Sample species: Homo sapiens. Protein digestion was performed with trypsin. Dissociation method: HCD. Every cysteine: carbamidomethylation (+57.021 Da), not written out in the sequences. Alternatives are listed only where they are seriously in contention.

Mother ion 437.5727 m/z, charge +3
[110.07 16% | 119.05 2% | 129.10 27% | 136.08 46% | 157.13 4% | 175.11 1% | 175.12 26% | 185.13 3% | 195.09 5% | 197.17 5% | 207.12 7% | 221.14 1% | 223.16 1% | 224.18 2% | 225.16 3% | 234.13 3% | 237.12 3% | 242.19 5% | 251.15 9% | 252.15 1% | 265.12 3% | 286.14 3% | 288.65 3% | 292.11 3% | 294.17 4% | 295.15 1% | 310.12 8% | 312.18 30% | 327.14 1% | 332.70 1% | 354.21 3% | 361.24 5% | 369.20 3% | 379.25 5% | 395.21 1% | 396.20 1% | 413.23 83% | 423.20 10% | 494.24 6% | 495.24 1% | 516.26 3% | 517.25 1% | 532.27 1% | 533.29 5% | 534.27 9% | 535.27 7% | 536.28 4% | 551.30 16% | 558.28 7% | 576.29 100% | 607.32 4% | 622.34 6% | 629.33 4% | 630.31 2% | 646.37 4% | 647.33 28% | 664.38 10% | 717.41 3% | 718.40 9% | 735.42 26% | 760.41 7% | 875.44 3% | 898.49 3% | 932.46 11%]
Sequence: KLHGDLAYTHR
Conf.: confident
Other contenders: none found
PTMs: none
Formula: C58H91N19O16
Calculated monoisotopic mass: 1309.6891 Da
Mass error: +5.4 ppm
Explained intensity: 87%
Cleavages seen: 9 of 10
Protein's organism: Homo sapiens
Neutral mass: 1309.696 Da
Stretches of unproven order: K1-L2
What each peak is: 110.07: Imm-H, 136.08: Imm-Y, 157.13: LA-CO internal, 175.12: y1, 185.13: LA internal, 195.09: HG internal, 207.12: y3^2, 223.16: LH-CO internal, 224.18: b2-H2O, 225.16: b2-NH3, 237.12: YT-CO internal, 242.19: b2, 251.15: LH internal, 265.12: YT internal, 286.14: GDL internal, 288.65: y4^2, 294.17: y2-H2O, 295.15: y2-NH3, 310.12: HGD internal, 312.18: y2, 332.70: b6^2, 361.24: b3-H2O, 379.25: b3, 395.21: y3-H2O, 396.20: y3-NH3, 413.23: y3, 423.20: LHGD internal, 533.29: b5-H2O, 534.27: b5-NH3, 535.27: y9^2, 551.30: b5, 558.28: y4-H2O, 576.29: y4, 646.37: b6-H2O, 647.33: y5, 664.38: b6, 717.41: b7-H2O, 718.40: b7-NH3, 735.42: b7, 760.41: y6, 875.44: y7, 898.49: b8, 932.46: y8